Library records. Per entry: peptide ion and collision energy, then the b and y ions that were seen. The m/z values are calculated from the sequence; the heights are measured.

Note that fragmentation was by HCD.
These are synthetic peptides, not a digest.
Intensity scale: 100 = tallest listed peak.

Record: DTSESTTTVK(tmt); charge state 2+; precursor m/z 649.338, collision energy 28
(217.082 | 21) b2
(304.114 | 14) b3
(376.276 | 100) y1
(433.157 | 17) b4
(475.344 | 71) y2
(520.189 | 12) b5
(541.301 | 9) y8(2+)
(576.392 | 77) y3
(621.236 | 8) b6
(677.440 | 70) y4
(778.487 | 47) y5
(865.519 | 54) y6
(994.562 | 7) y7

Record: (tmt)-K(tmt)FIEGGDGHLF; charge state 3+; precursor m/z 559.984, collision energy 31
(166.086 | 2) y1
(279.170 | 4) y2
(367.752 | 1) b2(2+)
(424.294 | 2) b3(2+)
(473.251 | 1) y4
(488.815 | 4) b4(2+)
(545.837 | 2) b6(2+)
(603.350 | 31) b7(2+)
(631.861 | 100) b8(2+)
(700.390 | 21) b9(2+)
(1262.714 | 3) b8

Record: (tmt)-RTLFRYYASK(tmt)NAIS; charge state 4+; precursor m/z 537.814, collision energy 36
(106.050 | 10) y1
(193.639 | 2) b1(2+)
(219.134 | 6) y2
(244.163 | 1) b2(2+)
(301.862 | 1) b5(3+)
(386.271 | 1) b1
(434.250 | 1) b8(3+)
(452.290 | 2) b5(2+)
(463.261 | 2) b9(3+)
(487.319 | 1) b2
(582.347 | 8) b10(3+)
(615.353 | 10) b7(2+)
(620.361 | 67) b11(3+)
(644.040 | 100) b12(3+)
(681.735 | 9) b13(3+)

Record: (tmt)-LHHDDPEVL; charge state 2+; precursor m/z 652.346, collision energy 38
(132.102 | 2) y1
(231.170 | 5) y2
(343.254 | 10) b1
(366.703 | 16) b4(2+)
(424.217 | 100) b5(2+)
(457.266 | 3) y4
(472.743 | 21) b6(2+)
(480.313 | 27) b2
(537.264 | 51) b7(2+)
(617.372 | 7) b3
(732.399 | 12) b4
(847.426 | 33) b5
(1073.521 | 3) b7

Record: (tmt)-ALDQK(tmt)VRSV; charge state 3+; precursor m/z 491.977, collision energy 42
(118.086 | 7) y1
(205.118 | 11) y2
(301.207 | 43) b1
(361.219 | 10) y3
(409.276 | 2) y5(2+)
(414.291 | 29) b2
(460.288 | 10) y4
(473.306 | 33) y6(2+)
(507.821 | 49) b5(2+)
(529.318 | 100) b3
(530.819 | 3) y7(2+)
(557.355 | 18) b6(2+)
(587.361 | 9) y8(2+)
(657.377 | 12) b4

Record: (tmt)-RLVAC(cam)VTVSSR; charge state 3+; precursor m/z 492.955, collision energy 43
(175.119 | 100) y1
(193.639 | 34) b1(2+)
(250.181 | 12) b2(2+)
(262.151 | 10) y2
(299.716 | 9) b3(2+)
(335.234 | 9) b4(2+)
(349.183 | 46) y3
(386.271 | 15) b1
(415.249 | 67) b5(2+)
(448.251 | 43) y4
(464.784 | 20) b6(2+)
(515.307 | 25) b7(2+)
(549.299 | 95) y5
(598.424 | 5) b3
(648.367 | 26) y6
(669.461 | 11) b4
(808.398 | 13) y7
(829.492 | 12) b5
(879.435 | 18) y8
(978.504 | 5) y9
(1029.608 | 4) b7

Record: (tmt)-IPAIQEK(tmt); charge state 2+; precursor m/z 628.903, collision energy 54
(343.254 | 100) b1
(376.276 | 86) y1
(440.307 | 16) b2
(505.318 | 37) y2
(511.344 | 20) b3
(624.428 | 3) b4
(633.377 | 22) y3
(746.461 | 6) y4
(817.498 | 5) y5
(914.551 | 3) y6

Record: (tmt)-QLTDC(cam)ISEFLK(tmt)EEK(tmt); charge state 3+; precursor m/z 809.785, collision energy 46
(120.081 | 15) immonium F
(358.229 | 100) b1
(376.276 | 35) y1
(471.313 | 34) b2
(496.313 | 2) y4(2+)
(505.318 | 26) y2
(552.855 | 3) y5(2+)
(572.361 | 17) b3
(626.389 | 4) y6(2+)
(634.361 | 24) y3
(687.387 | 63) b4
(847.418 | 33) b5
(870.984 | 2) y10(2+)
(960.502 | 10) b6
(991.619 | 11) y4
(1047.534 | 8) b7
(1104.703 | 4) y5
(1176.577 | 12) b8
(1251.771 | 3) y6
(1323.645 | 5) b9
(1436.729 | 4) b10
(1467.846 | 4) y8

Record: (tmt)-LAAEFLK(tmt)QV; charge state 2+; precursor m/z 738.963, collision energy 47
(246.145 | 2) y2
(343.254 | 94) b1
(414.291 | 78) b2
(485.328 | 54) b3
(603.403 | 21) y3
(614.371 | 100) b4
(616.394 | 4) b7(2+)
(680.424 | 1) b8(2+)
(716.487 | 8) y4
(761.440 | 41) b5
(863.555 | 6) y5
(874.524 | 11) b6
(992.598 | 3) y6
(1134.672 | 2) y8

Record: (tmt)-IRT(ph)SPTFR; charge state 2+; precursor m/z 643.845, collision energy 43
(175.119 | 100) y1
(322.187 | 11) y2
(343.254 | 21) b1
(423.235 | 3) y3
(432.731 | 3) b5(2+)
(499.355 | 9) b2
(520.288 | 23) y4
(607.320 | 36) y5

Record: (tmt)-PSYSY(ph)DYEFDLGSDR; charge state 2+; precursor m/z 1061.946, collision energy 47
(175.119 | 100) y1
(290.146 | 10) y2
(377.178 | 8) y3
(414.255 | 32) b2
(434.199 | 13) y4
(547.283 | 78) y5
(577.318 | 14) b3
(664.350 | 19) b4
(809.379 | 9) y7
(1022.407 | 20) b6
(1101.485 | 12) y9

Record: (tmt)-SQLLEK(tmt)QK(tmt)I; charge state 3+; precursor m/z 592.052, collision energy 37
(317.202 | 48) b1
(445.261 | 61) b2
(487.842 | 100) y4(2+)
(489.360 | 47) y2
(552.363 | 36) y5(2+)
(558.345 | 77) b3
(579.368 | 43) b6(2+)
(608.905 | 60) y6(2+)
(617.418 | 37) y3
(643.398 | 39) b7(2+)
(665.447 | 47) y7(2+)
(671.429 | 51) b4
(729.476 | 65) y8(2+)
(1103.719 | 16) y5